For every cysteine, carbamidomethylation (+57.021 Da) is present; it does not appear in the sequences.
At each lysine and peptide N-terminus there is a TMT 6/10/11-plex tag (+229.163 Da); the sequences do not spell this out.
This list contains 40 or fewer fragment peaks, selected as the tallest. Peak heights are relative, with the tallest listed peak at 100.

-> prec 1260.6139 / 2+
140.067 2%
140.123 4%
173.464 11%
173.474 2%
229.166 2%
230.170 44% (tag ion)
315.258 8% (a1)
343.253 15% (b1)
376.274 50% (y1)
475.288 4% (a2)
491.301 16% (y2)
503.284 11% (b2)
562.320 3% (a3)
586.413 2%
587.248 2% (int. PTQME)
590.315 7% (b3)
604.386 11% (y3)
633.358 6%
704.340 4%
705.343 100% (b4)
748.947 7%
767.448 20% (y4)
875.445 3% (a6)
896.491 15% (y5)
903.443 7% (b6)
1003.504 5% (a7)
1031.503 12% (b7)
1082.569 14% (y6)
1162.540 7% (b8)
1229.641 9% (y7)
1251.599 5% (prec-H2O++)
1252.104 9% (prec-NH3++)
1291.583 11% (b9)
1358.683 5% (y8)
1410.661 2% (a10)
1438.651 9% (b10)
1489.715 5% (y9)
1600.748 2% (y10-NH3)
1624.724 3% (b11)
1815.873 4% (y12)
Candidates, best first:
- LCSDPTQMEFWEYLDK 0.99
Mods: only the fixed ones
Elemental formula: C108[13C]8H172N22[15N]2O34S2
Theoretical neutral mass: 2519.2118 Da
Species: Chaetomium thermophilum
Precursor neutral mass: 2519.213 Da
Order taken from the database: P5-T6

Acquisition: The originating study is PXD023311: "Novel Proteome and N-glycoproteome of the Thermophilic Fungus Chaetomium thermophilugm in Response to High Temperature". The biological material was derived from Thermochaetoides thermophila. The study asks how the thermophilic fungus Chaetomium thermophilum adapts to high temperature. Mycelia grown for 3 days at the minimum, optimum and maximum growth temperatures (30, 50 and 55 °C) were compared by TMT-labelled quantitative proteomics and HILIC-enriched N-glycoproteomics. Experimental condition: strain: CGMCC 3.17990; material: mycelium; medium: CCM medium; time: 3 days growth; temperature: 30, 50 and 55 °C mixed in one TMT set; fraction: 18. Digestion: trypsin. The spectra come from Q Exactive Plus, and fragmentation was by HCD.